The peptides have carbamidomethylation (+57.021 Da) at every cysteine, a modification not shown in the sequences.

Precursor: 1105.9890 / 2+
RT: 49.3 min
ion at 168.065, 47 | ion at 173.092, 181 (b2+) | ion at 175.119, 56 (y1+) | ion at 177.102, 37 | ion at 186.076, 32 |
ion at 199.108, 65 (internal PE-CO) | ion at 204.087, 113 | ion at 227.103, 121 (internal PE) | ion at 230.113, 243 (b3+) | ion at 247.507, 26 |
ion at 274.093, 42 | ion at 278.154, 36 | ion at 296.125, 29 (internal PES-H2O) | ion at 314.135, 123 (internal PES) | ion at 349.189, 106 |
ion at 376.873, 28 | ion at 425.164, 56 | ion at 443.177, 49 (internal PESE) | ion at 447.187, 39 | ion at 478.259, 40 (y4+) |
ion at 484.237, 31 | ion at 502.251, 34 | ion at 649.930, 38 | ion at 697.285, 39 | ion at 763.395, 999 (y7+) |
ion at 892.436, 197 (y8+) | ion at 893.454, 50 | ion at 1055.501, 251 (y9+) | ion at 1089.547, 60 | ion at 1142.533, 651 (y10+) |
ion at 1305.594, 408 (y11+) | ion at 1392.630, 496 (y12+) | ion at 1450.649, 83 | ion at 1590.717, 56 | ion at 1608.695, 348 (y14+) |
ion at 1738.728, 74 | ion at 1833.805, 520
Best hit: TAGFPESESYSYEPSTTTTR
Probability correct: 99%
Mods: none; Mass error: -0.8 ppm; Matched intensity: 73%; Backbone bonds with an ion: 11 of 19; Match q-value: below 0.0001; Observed mass: 2209.963 Da

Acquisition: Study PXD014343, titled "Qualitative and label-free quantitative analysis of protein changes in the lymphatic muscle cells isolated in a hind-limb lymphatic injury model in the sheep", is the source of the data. Biological source: Ovis aries. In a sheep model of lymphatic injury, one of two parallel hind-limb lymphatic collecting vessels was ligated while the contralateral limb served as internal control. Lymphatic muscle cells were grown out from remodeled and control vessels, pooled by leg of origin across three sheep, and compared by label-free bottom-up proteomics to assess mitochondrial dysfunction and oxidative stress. Conditions of this sample: material: primary lymphatic muscle cells (cultured); medium: DMEM high glucose with 10% fetal bovine serum; pooling: cells pooled from three sheep by leg of origin. The proteins had been digested by trypsin. The spectra were recorded on Q Exactive.